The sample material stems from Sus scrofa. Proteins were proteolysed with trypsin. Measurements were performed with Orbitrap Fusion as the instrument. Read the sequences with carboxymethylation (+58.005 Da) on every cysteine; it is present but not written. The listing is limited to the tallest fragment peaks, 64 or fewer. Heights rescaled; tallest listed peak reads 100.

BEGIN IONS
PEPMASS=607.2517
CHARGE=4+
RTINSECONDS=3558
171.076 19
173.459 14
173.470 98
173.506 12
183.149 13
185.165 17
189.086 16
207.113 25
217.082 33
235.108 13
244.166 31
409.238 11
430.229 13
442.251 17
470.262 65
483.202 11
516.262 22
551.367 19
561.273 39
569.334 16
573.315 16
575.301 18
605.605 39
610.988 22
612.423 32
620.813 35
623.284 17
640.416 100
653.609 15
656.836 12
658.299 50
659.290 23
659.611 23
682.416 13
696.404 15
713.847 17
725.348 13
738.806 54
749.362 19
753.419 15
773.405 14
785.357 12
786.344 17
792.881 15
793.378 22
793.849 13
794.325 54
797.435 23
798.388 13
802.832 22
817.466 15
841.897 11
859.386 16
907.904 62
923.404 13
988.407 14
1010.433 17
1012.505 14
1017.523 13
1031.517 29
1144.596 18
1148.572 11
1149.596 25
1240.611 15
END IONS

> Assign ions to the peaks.
189.086 [a(2)] | 217.082 [b(2)] | 605.605 [y(15)³⁺] | 623.284 [y(5)] | 658.299 [y(11)²⁺] | 738.806 [y(12)²⁺] | 786.344 [y(6)] | 794.325 [y(13)-NH3²⁺] | 802.832 [y(13)²⁺] | 859.386 [y(14)²⁺] | 907.904 [y(15)²⁺] | 923.404 [y(7)] | 988.407 [y(16)²⁺] | 1010.433 [y(8)]

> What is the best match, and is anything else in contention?
TDSFCPLQCPAHSHYSVCTR
Reliability: secure

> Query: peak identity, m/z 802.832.
The signal at m/z 802.832 corresponds to y(13)²⁺, namely the last 13 residues (QCPAHSHYSVCTR), charge 2+.